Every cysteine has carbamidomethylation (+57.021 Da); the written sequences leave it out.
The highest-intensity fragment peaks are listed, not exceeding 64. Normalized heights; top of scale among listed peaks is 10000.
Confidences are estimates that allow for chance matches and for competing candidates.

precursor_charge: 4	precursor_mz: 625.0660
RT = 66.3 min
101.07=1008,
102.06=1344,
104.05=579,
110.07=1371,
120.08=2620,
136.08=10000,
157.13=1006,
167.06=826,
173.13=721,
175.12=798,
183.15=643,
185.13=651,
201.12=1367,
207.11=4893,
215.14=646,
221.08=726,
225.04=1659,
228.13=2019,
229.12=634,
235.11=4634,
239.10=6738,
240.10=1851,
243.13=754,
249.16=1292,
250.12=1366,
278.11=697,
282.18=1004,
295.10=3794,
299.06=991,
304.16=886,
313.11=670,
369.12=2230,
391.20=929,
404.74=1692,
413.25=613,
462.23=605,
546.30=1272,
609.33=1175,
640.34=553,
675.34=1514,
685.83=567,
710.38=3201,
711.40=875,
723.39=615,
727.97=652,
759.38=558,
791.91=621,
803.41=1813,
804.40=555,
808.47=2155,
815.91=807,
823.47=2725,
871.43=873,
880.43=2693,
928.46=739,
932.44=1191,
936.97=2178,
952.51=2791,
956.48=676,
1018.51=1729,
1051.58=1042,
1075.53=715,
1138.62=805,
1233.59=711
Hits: {"YALNYLELFHTSIEQEKERN": "near certain"}
Elemental formula: C112H169N29O36
Calculated mass: 2496.2285 Da
Error: +2.6 ppm
Share of listed intensity explained: 54%
Bonds covered: 13 of 19
Organism: Homo sapiens
Observed mass: 2496.235 Da
Residues whose order the peaks leave open: Y1-A2, T11-I13, K17-N20
Peak annotations:
546.30  y4
675.34  y5
803.41  y6
932.44  y7
1233.59  y10
685.83  y11^2
759.38  y12^2
815.91  y13^2
880.43  y14^2
936.97  y15^2
1018.51  y16^2
1075.53  y17^2
235.11  b2
462.23  b4
871.43  y14-H2O^2
928.46  y15-NH3^2
207.11  a2
157.13  int AL-CO
173.13  int SI-CO
185.13  int AL
201.12  int SI
215.14  int LE-CO
228.13  int LN
243.13  int LE
250.12  int NY-CO
278.11  int NY
391.20  int LNY
101.07  immonium Q
102.06  immonium E
110.07  immonium H
120.08  immonium F
136.08  immonium Y

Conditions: Sample organism: Homo sapiens. Conditions of this sample: strain: Jurkat; extract: K-GG peptide immunoprecipitation; method: SILAC triple labelling (light/medium/heavy), basic reversed-phase fractionation; fraction: basic reversed-phase fraction 3. These are HCD spectra.